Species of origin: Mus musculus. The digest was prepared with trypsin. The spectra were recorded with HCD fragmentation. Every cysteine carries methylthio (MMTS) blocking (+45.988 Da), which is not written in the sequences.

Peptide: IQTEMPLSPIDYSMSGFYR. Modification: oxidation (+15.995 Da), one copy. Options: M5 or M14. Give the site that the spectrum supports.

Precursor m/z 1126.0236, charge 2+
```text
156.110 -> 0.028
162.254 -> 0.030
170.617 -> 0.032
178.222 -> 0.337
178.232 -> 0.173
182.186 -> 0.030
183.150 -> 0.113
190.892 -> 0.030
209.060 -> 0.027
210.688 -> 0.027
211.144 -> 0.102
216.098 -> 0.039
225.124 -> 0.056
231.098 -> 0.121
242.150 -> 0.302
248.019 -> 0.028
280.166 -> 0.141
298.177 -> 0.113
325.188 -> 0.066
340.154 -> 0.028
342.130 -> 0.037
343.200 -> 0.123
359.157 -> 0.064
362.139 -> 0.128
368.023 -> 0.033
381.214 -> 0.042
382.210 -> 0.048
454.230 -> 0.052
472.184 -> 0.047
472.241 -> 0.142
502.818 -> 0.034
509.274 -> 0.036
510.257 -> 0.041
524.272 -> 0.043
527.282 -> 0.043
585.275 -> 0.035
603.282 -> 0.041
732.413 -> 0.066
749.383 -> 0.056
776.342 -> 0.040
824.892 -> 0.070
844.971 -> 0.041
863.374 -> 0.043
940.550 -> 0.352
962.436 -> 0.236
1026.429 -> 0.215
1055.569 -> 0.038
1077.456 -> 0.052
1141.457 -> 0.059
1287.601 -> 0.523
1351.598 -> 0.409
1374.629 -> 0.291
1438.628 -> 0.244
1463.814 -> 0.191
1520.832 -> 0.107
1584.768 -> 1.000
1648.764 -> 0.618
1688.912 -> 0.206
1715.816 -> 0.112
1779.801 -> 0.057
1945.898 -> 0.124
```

The modification lies on M14, hence IQTEMPLSPIDYSM[Oxidation]SGFYR. The modification must be on M14, not on M5, to fit y11 at 1351.598, y12 at 1438.628 and y14 at 1648.764.

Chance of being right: 99%
Peak annotations:
225.124,b2-17
242.150,b2
280.166,int(PLS-18)
298.177,int(PLS)
325.188,b3-18
343.200,b3
359.157,int(QTE)
362.139,int(TEM)
454.230,b4-18
472.241,b4
585.275,b5-18
603.282,b5
776.342,y6
824.892,y14^2+
863.374,y7
962.436,y8-64
1026.429,y8
1077.456,y9-64
1141.457,y9
1287.601,y11-64
1351.598,y11
1374.629,y12-64
1438.628,y12
1584.768,y14-64
1648.764,y14
1715.816,y15-64
1779.801,y15
1945.898,y17-64